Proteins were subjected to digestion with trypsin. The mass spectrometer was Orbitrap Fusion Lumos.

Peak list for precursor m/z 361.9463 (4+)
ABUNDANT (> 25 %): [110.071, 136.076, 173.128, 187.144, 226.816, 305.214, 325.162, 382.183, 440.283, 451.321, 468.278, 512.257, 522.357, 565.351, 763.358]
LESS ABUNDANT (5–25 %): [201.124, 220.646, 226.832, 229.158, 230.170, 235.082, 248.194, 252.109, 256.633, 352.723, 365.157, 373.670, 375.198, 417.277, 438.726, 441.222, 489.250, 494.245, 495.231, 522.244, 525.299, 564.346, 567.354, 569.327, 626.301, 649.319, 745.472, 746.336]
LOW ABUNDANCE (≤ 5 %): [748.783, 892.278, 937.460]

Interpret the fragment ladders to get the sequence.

The precursor, m/z 361.9463 with charge state 4+, has neutral mass 1443.756 Da.

The y series goes from the C-terminus, and its starting value is water plus a proton (19.018):
y ion 441.222: +422.204 = an unresolved gap
y ion 512.257: +71.035 = A
y ion 649.319: +137.062 = H
y ion 763.358: +114.039 = N
Between the last y ion and the whole peptide (MH+): 681.41 = an unresolved gap

b series from the N-terminal end, starting value H+ (1.007):
b1 468.278: +467.271 = Y with the terminal +304.21
b2 569.327: +101.049 = T

b 569.327 plus y 763.358 differs from the neutral mass plus two protons by 113.09 = L/I

The steps fix (+304.21)-YTLNHA<422.204>, where a mass stands for residues that they leave open. Any L could be I.

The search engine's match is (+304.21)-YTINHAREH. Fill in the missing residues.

422.204 Da is REH, whose residues add up to 422.203.
Peptide mass: 1443.754 Da (calculated).

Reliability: high, 99%
Fragment assignments:
441.222: y3 +REH
512.257: y4 +A
256.633: y4++
649.319: y5 +H
325.162: y5++
763.358: y6 +N
382.183: y6++
438.726: y7++ +I
489.250: y8++ +T
468.278: b1 +(+304.21)-Y
569.327: b2 +T
494.245: y4-H2O
495.231: y4-NH3
746.336: y6-NH3
373.670: y6-NH3++
440.283: a1
252.109: int(NH)
110.071: immonium H
136.076: immonium Y
305.214: whole tag